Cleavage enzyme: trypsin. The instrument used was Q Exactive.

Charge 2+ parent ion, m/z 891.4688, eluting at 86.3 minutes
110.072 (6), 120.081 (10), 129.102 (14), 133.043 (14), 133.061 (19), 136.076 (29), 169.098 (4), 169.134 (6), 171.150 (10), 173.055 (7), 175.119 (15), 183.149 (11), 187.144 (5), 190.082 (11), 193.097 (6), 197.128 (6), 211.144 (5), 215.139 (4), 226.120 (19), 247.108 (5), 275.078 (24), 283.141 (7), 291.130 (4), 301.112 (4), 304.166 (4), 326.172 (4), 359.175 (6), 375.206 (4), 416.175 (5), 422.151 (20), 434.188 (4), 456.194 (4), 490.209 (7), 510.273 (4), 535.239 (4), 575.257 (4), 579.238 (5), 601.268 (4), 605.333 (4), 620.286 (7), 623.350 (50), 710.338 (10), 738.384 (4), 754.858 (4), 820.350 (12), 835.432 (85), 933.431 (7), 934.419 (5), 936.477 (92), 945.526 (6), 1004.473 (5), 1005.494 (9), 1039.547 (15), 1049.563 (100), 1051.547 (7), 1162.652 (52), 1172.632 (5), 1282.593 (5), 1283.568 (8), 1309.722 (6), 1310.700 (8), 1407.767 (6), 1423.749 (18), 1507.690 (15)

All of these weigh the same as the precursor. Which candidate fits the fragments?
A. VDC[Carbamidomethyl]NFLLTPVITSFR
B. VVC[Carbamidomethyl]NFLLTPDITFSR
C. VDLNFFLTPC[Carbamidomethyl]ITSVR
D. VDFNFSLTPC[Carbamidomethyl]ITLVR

Choice B (VVC[Carbamidomethyl]NFLLTPDITFSR).

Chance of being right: 99%
Ion assignments: imm(F) at 120.081 | imm(C(cam)) at 133.043 | a2 at 171.150 | y1 at 175.119 | int(LT-CO) at 187.144 | int(LT-H2O) at 197.128 | int(LT) at 215.139 | int(PDI) at 326.172 | b3 at 359.175 | int(NFL) at 375.206 | int(C[Carbamidomethyl]NF) at 422.151 | b4-NH3 at 456.194 | y4 at 510.273 | y5-H2O at 605.333 | b5 at 620.286 | y5 at 623.350 | y6 at 738.384 | y7 at 835.432 | y8 at 936.477 | y9 at 1049.563 | y10 at 1162.652 | y11 at 1309.722 | y12 at 1423.749